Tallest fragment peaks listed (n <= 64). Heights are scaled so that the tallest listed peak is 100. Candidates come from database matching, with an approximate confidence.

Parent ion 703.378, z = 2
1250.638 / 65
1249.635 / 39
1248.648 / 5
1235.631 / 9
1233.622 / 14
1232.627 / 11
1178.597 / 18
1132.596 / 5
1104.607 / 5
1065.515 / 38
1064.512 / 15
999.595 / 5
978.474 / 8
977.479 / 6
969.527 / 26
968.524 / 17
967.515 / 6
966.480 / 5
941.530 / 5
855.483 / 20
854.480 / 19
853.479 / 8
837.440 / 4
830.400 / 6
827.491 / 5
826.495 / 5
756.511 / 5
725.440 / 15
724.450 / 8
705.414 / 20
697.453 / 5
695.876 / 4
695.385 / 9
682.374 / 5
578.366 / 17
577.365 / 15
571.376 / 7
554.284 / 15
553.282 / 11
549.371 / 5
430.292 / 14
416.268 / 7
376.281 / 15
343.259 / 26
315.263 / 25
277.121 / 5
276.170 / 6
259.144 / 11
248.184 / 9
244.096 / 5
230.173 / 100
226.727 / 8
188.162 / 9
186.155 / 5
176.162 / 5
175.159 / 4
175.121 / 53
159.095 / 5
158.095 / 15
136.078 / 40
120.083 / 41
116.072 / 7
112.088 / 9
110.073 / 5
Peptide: (tmt)-LSFFENYTR (firm)
Mods: a TMT 6/10/11-plex tag on the N-terminus; Chemical formula: C63[13C]4H97N14[15N]O18; Bonds covered: 7 of 8; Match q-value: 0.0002; Neutral mass: 1404.741 Da; Stretches of unproven order: F4-E5
Ion assignments:
- immonium R-17, 112.088
- immonium F, 120.083
- immonium Y, 136.078
- y1-17, 158.095
- y1, 175.121
- cleaved tag, 230.173
- y2-17, 259.144
- y2, 276.170
- a1, 315.263
- b1, 343.259
- b2, 430.292
- a3, 549.371
- y4, 553.282
- b3, 577.365
- b5, 853.479
- b6, 967.515

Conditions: The analysed material came from Arabidopsis thaliana. Conditions of this sample: material: whole seedlings. The enzyme used for digestion was trypsin. Fragmentation was carried out by HCD, with Q Exactive as the instrument.